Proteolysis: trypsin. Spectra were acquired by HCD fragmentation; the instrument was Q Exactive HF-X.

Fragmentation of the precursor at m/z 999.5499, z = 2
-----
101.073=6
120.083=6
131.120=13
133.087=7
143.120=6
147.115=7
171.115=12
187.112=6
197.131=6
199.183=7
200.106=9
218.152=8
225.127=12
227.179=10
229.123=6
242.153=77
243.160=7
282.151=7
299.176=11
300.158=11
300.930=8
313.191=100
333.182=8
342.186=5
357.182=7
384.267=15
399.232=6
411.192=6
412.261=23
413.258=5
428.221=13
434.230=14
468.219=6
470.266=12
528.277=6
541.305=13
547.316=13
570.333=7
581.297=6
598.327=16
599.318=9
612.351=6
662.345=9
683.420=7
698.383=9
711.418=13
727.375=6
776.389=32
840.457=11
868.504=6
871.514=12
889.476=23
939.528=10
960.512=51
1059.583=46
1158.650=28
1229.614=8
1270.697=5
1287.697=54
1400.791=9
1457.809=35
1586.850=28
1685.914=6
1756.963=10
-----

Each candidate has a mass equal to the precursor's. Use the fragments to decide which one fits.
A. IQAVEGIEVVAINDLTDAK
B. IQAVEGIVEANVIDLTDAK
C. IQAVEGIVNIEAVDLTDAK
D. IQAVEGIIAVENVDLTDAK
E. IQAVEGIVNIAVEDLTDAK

Option A. A count of matched b and y ions gives 24 for A, 19 for B, 17 for C, 17 for D and 17 for E.

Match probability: 90%
Fragment ions: 101.07 immonium Q, 143.12 internal AV-CO, 147.12 y1, 171.12 internal AV, 200.11 internal QA, 218.15 y2, 225.13 b2-NH3, 229.12 internal VE, 242.15 b2, 282.15 internal AVE-H2O, 299.18 internal QAV, 300.16 internal AVE, 313.19 b3, 333.18 y3, 357.18 internal AVEG, 384.27 a4, 399.23 internal VEGI, 412.26 b4, 428.22 internal QAVE, 434.23 y4, 541.31 b5, 547.32 y5, 570.33 a6, 581.30 b6-NH3, 598.33 b6, 662.35 y6, 683.42 a7, 711.42 b7, 776.39 y7, 840.46 b8, 889.48 y8, 939.53 b9, 960.51 y9, 1059.58 y10, 1158.65 y11, 1287.70 y12, 1400.79 y13, 1457.81 y14, 1586.85 y15, 1685.91 y16, 1756.96 y17